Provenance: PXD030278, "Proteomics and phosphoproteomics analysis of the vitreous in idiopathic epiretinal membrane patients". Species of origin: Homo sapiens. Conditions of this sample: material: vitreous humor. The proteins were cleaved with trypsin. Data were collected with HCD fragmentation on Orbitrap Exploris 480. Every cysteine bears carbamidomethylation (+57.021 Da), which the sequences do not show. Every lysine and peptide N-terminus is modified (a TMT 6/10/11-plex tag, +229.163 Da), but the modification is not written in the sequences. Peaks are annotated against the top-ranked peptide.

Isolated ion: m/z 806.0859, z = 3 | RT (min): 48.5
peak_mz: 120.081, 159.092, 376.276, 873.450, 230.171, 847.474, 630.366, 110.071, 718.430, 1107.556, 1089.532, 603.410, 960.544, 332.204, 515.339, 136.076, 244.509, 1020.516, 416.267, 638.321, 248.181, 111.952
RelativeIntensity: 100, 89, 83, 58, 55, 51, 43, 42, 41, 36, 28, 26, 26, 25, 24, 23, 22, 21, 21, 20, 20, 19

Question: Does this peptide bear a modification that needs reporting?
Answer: The answer is no.

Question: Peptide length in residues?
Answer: Residue count: 16.

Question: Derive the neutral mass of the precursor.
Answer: The expression (m/z − 1.00728) × 3 evaluates to 2415.236 Da.

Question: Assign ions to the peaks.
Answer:
120.081,immonium F
136.076,immonium Y
159.092,immonium W
230.171,tag ion
376.276,y1+
416.267,b2+
515.339,b3+
630.366,b4+
718.430,y4+
847.474,y5+
873.450,b6+
1020.516,b7+
1089.532,b8-H2O+
1107.556,b8+

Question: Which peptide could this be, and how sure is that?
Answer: SVVDENFSWYLEDNIK
Match confidence: 0.99

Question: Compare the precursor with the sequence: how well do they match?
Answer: The calculated value is m/z 806.0861, and the resulting error is -0.2 ppm.

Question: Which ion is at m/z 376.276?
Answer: Assignment for m/z 376.276: y1+, i.e. the last residue (K), charge 1+.

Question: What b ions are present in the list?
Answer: b2, b3, b4, b6, b7 and b8.

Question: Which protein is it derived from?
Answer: Ceruloplasmin (CP, P00450), residues 222 to 237.